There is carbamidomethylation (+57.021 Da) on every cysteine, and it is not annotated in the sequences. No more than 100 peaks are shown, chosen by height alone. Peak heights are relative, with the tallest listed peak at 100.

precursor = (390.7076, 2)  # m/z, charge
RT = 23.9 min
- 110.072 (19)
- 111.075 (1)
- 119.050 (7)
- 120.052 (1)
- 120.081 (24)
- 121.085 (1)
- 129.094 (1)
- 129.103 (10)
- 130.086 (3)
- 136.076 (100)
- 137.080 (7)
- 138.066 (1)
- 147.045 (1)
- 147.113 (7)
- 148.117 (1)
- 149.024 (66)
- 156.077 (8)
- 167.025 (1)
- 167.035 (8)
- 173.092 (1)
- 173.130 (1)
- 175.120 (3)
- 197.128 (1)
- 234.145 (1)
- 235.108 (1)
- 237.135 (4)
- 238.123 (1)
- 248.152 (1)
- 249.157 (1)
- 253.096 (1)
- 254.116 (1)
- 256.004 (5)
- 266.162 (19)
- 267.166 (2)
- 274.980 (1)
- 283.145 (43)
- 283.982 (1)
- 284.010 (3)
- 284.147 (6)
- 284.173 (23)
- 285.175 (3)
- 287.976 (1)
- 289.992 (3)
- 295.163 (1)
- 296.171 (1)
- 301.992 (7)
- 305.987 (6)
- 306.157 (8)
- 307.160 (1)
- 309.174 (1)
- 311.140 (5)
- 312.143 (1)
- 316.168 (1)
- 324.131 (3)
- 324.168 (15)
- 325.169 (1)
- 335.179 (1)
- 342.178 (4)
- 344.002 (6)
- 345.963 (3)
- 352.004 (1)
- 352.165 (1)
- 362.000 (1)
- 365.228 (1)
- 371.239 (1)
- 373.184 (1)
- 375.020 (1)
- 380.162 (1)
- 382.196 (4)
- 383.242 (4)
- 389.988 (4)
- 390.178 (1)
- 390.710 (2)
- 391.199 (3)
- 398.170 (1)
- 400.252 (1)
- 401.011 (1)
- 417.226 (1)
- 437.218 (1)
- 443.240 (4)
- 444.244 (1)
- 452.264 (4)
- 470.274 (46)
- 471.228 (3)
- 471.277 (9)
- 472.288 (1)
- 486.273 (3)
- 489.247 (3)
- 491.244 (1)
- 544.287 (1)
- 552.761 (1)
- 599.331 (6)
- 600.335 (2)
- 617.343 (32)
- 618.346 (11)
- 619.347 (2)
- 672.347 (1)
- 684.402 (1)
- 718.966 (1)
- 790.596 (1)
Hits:
  YFSVHK, probability 0.99
Calculated mass: 779.3966 Da
Precursor mass error: +5.1 ppm
Explained intensity: 70%
Bond coverage: 5 of 5
Residues the ladder does not order: none
Ions assigned:
110.07  imm H
111.08  imm H 13C
120.08  imm F
121.09  imm F 13C
129.10  y1-H2O
130.09  y1-NH3
136.08  imm Y
137.08  imm Y 13C
147.11  y1
148.12  y1 13C
235.11  internal-FS
237.14  internal-VH
266.16  y2-H2O
267.17  y2-H2O 13C
283.15  a2
284.15  a2 13C
284.17  y2
285.18  y2 13C
306.16  internal-SVH-H2O
307.16  internal-SVH-H2O 13C
309.17  y5++
311.14  b2
312.14  b2 13C
324.17  internal-SVH
325.17  internal-SVH 13C
365.23  y3-H2O
380.16  b3-H2O
382.20  precursor-NH3++
383.24  y3
390.71  precursor++
398.17  b3
452.26  y4-H2O
470.27  y4
471.28  y4 13C
599.33  y5-H2O
600.34  y5-H2O 13C
617.34  y5
618.35  y5 13C
619.35  y5 13C2

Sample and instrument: In terms of species, the sample is from Homo sapiens. Digest: trypsin. How were the ions fragmented? By HCD.